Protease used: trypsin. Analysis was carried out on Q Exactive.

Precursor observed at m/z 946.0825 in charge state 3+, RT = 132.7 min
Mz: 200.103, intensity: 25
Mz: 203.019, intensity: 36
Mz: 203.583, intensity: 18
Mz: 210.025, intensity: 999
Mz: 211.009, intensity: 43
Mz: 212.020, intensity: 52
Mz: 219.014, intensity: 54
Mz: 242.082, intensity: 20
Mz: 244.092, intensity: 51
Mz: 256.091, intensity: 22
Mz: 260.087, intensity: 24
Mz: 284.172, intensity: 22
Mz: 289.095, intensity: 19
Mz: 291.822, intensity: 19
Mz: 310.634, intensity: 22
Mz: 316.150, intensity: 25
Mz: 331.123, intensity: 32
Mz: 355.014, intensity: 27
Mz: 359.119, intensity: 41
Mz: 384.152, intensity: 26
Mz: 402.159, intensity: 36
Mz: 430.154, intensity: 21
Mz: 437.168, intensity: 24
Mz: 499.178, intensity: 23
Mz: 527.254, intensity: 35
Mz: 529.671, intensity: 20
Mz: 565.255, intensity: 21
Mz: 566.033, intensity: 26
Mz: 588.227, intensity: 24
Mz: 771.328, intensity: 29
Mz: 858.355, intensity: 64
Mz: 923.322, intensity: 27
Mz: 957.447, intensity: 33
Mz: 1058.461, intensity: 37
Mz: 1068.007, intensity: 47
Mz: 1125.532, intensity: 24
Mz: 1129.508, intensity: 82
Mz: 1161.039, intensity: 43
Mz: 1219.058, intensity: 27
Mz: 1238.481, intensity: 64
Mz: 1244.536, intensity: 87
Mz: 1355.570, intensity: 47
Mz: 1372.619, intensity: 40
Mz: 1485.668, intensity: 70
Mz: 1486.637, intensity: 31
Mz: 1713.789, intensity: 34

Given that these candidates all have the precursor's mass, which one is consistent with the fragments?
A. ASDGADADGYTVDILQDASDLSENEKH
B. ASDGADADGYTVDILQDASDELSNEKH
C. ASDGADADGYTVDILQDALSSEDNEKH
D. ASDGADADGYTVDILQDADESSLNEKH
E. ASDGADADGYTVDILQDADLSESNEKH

(C)
Matched b and y ions per candidate: 15 for A, 15 for B, 17 for C, 15 for D and 15 for E.

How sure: 99%
Annotation: internal DGA = 244.09; b3-H2O = 256.09; internal SDG = 260.09; y2 = 284.17; internal TVD = 316.15; b4 = 331.12; internal EDN = 359.12; b5-H2O = 384.15; b5 = 402.16; internal DGYT = 437.17; b6-H2O = 499.18; y4 = 527.25; y10 2+ = 565.26; b7 = 588.23; y6 = 771.33; y7 = 858.36; b10 = 923.32; y17 2+ = 957.45; y9 = 1058.46; y10 = 1129.51; b13 = 1238.48; y11 = 1244.54; y12-NH3 = 1355.57; y12 = 1372.62; y13 = 1485.67; y15 = 1713.79